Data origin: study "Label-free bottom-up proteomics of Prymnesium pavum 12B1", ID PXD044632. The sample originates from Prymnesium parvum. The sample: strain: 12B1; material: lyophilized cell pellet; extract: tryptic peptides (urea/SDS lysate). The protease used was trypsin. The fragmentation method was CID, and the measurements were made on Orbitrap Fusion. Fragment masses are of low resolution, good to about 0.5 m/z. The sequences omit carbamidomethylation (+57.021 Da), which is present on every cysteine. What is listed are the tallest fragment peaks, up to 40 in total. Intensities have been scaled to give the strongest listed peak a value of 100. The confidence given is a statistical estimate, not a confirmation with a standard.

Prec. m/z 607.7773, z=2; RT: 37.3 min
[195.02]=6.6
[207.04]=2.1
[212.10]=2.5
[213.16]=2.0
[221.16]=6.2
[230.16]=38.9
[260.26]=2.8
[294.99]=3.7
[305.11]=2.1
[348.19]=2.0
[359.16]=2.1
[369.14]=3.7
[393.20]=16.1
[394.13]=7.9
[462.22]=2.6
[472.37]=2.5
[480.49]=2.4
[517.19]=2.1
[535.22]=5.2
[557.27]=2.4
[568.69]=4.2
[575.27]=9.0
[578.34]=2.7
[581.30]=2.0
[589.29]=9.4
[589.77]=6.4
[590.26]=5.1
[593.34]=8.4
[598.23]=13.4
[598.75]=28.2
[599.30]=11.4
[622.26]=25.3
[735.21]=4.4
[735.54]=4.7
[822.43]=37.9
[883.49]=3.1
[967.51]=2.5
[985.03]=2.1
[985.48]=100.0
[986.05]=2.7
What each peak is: 212.10 b2-H2O, 213.16 b2-NH3, 230.16 b2, 305.11 y3, 393.20 b3, 462.22 b4-H2O, 517.19 y5-H2O, 535.22 y5, 557.27 y10++, 575.27 b5-H2O, 593.34 b5, 598.75 precursor-H2O++, 622.26 y6, 822.43 y8, 967.51 y9-H2O, 985.48 y9
Possible sequences:
  TQYSLSDDASK | almost certain, 99%
PTMs: none | Formula: C50H79N13O22 | Calculated mass: 1213.5463 Da | Explained intensity: 72% | Bond coverage: 6 of 10 | Protein: formate--tetrahydrofolate ligase (AB1Y20_009274, A0AB34K080) | Residues: 605-615 | Order taken from the database: S4-L5, A9-K11